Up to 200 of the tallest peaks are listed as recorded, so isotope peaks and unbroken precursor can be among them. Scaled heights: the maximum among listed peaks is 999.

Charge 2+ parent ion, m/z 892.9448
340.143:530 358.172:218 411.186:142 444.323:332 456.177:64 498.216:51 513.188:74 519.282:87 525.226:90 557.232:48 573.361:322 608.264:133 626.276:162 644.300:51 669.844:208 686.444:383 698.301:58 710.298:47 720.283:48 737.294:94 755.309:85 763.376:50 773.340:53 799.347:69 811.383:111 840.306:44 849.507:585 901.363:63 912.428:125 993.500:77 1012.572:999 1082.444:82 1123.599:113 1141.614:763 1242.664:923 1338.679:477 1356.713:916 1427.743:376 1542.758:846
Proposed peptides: {"ELDANTEYYIELLAK": "fairly high, 90%"}
Formula: C81H125N17O28 | Theoretical neutral mass: 1783.8880 Da | Matched intensity: 81% | Backbone bonds with an ion: 10 of 14 | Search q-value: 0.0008 | Neutral mass: 1783.875 Da
Ion assignments:
m/z 411.186: b4-H2O
m/z 444.323: y4
m/z 456.177: int(EYY)
m/z 519.282: int(YIEL)
m/z 525.226: b5-H2O
m/z 573.361: y5
m/z 626.276: b6-H2O
m/z 669.844: y11-H2O 2+
m/z 686.444: y6
m/z 763.376: y13-NH3 2+
m/z 773.340: b7
m/z 849.507: y7
m/z 1012.572: y8
m/z 1082.444: b9-NH3
m/z 1123.599: y9-H2O
m/z 1141.614: y9
m/z 1242.664: y10
m/z 1338.679: y11-H2O
m/z 1356.713: y11
m/z 1427.743: y12
m/z 1542.758: y13

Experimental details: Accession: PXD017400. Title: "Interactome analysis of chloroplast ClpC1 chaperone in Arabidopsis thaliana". The specimen is from Arabidopsis thaliana. In vivo substrate trapping of the chloroplast chaperone CLPC1 in Arabidopsis thaliana. Rosette leaf extracts from plants expressing STREPII-tagged CLPC1 wild type or a Walker B trap mutant were affinity purified and analysed by gel-slice LC-MS/MS to find enriched interactors. Sample details: material: rosette leaf, StrepTactin affinity eluate. For digestion, trypsin was used. The instrument in this experiment was Q Exactive.